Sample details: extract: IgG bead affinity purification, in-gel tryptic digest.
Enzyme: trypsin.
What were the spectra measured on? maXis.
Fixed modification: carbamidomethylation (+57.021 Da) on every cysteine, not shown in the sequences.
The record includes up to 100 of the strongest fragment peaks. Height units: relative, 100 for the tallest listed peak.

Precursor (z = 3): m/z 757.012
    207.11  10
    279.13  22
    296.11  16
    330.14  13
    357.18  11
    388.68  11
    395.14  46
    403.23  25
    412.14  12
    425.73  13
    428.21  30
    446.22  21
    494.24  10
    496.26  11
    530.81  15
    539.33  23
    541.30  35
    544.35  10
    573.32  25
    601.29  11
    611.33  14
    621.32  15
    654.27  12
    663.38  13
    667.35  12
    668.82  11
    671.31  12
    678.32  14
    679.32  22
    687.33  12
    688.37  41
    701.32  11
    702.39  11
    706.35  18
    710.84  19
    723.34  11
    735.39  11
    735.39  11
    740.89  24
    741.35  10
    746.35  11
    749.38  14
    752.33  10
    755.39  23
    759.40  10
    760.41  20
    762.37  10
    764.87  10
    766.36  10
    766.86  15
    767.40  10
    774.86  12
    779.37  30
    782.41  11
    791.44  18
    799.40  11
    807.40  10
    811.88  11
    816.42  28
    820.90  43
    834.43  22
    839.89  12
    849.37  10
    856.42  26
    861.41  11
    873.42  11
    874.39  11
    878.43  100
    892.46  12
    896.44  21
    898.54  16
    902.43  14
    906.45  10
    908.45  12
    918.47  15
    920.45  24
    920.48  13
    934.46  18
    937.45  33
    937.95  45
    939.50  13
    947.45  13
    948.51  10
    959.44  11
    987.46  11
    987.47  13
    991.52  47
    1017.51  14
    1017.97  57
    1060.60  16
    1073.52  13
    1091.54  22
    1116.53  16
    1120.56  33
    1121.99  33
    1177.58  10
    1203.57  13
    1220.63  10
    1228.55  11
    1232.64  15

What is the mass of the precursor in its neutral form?
That works out to 2268.014 Da: (m/z − 1.00728) × 3.

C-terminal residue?
Residue: lysine (K).

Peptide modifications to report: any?
The answer is no.

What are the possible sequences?
SFCYACFTGDYPVKPTEVK
How sure: firm
Lower-ranked matches: none

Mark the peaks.
573.32 y5, 1060.60 y9, 530.81 y9++, 1232.64 y11, 667.35 y12++, 740.89 y13++, 820.90 y14++, 856.42 y15++, 937.95 y16++, 1017.97 y17++, 395.14 b3, 811.88 y14-H2O++, 207.11 a2

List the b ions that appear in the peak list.
b3.

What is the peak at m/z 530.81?
That peak, m/z 530.81, is y9++: the last 9 residues (YPVKPTEVK), charge 2+.

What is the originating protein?
Amidophosphoribosyltransferase 1, chloroplastic (ASE1, Q9SI61), residues 522 to 540; the same sequence is also encoded elsewhere (other genes: 2).

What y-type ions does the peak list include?
y5, y9, y11, y12, y13, y14, y15, y16 and y17.